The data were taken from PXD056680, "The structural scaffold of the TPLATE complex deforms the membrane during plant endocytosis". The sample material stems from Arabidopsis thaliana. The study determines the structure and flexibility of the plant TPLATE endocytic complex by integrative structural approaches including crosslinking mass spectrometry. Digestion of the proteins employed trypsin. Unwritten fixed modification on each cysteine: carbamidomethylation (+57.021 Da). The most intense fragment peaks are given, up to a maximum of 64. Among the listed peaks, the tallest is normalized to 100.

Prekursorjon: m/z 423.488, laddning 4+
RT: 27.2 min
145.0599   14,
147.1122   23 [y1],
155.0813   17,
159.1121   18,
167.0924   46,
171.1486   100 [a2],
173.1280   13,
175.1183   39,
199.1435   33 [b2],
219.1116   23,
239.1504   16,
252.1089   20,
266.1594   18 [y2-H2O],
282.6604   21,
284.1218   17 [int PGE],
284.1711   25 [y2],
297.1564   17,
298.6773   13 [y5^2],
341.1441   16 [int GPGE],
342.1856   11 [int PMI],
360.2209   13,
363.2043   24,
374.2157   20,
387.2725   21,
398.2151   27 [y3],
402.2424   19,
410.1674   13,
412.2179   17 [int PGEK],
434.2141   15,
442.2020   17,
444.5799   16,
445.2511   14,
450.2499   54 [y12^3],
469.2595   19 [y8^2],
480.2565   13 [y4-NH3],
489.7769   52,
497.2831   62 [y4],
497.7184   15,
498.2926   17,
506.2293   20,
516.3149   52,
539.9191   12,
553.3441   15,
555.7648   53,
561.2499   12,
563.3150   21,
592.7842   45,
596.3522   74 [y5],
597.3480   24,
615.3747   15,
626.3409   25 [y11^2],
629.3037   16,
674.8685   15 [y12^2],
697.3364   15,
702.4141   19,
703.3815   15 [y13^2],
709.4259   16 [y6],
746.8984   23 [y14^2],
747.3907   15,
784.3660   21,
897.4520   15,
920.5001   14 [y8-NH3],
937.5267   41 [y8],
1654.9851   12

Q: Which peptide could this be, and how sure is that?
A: VVSGPGEKPMIVVNHK (confident)

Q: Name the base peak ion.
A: Identity of m/z 171.1486: a2 - the first 2 residues (VV), charge 1+, minus CO.